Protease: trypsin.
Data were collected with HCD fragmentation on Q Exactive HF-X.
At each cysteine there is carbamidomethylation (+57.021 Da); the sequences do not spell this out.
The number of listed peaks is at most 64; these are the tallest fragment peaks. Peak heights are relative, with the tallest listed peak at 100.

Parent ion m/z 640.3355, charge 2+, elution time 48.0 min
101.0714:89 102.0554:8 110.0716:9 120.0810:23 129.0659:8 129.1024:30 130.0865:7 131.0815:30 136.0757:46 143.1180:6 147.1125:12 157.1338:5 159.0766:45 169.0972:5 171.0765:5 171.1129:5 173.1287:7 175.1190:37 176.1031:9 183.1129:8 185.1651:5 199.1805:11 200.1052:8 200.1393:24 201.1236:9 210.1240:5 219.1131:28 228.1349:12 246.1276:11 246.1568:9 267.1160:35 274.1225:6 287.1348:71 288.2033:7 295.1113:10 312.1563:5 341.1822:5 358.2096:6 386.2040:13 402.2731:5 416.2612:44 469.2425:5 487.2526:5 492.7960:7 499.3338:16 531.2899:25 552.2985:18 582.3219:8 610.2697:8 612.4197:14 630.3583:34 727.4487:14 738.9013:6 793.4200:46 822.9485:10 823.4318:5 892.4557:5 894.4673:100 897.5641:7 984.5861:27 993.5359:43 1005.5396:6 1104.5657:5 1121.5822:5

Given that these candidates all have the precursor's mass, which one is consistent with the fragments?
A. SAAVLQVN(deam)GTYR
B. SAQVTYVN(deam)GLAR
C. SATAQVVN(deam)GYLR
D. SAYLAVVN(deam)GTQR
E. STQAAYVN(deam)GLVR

B. The number of matched b and y ions is 3 for A, 12 for B, 4 for C, 3 for D and 1 for E.

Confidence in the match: 99%
Interpreted peaks: y1+ at 175.1190, y2+ at 246.1568, y4+ at 416.2612, y5+ at 531.2899, y6+ at 630.3583, y7+ at 793.4200, y8+ at 894.4673, y9+ at 993.5359, b2+ at 159.0766, b3+ at 287.1348, b4+ at 386.2040, b5+ at 487.2526, y10-NH3+ at 1104.5657, y10-H2O++ at 552.2985, b5-H2O+ at 469.2425, a2+ at 131.0815, a4+ at 358.2096, GL-CO internal at 143.1180, GL internal at 171.1129, VT-CO internal at 173.1287, VT-H2O internal at 183.1129, AQ internal at 200.1052, QV-CO internal at 200.1393, VT internal at 201.1236, QV internal at 228.1349, imm Q at 101.0714, imm Y at 136.0757